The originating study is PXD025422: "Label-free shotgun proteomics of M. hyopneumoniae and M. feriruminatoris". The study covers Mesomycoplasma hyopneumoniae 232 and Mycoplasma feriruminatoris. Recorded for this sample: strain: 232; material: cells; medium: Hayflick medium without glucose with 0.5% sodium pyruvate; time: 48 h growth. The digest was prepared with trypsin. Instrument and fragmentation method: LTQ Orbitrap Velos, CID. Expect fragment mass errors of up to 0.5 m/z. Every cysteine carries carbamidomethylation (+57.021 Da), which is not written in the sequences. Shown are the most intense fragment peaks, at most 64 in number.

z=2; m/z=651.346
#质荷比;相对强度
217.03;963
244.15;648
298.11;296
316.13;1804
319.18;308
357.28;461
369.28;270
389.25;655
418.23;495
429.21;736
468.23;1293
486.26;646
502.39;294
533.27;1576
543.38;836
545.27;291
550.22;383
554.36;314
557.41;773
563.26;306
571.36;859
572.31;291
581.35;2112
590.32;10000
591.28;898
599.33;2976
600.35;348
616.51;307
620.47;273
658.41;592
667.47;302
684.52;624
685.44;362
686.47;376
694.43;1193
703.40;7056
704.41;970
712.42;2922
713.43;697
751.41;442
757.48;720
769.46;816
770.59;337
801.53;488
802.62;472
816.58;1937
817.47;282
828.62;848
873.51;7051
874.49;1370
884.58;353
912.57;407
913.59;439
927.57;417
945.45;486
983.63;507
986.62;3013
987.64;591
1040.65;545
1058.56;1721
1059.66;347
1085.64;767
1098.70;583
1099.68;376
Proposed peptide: SEVLGLIGDVDGK (90%)
Modifications: none
Elemental formula: C56H96N14O21
Calculated monoisotopic mass: 1300.6874 Da
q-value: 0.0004
Source protein: ribose-phosphate diphosphokinase (prsA, Q5ZZN2)
Position in protein: 206-218
Organism: Mesomycoplasma hyopneumoniae
Precursor neutral mass: 1300.677 Da
Fragment annotation:
217.03: b2
298.11: b3-18
316.13: b3
319.18: y3
418.23: y4
429.21: b4
468.23: b5-18
486.26: b5
533.27: y5
543.38: y11^2
571.36: a6
581.35: b6-18
590.32: y6
591.28: y6 isotope
599.33: b6
600.35: b6 isotope
694.43: b7-18
703.40: y7
704.41: y7 isotope
712.42: b7
713.43: b7 isotope
751.41: b8-18
769.46: b8
770.59: b8 isotope
816.58: y8
817.47: y8 isotope
873.51: y9
874.49: y9 isotope
884.58: b9
983.63: b10
986.62: y10
987.64: y10 isotope
1085.64: y11
1098.70: b11
1099.68: b11 isotope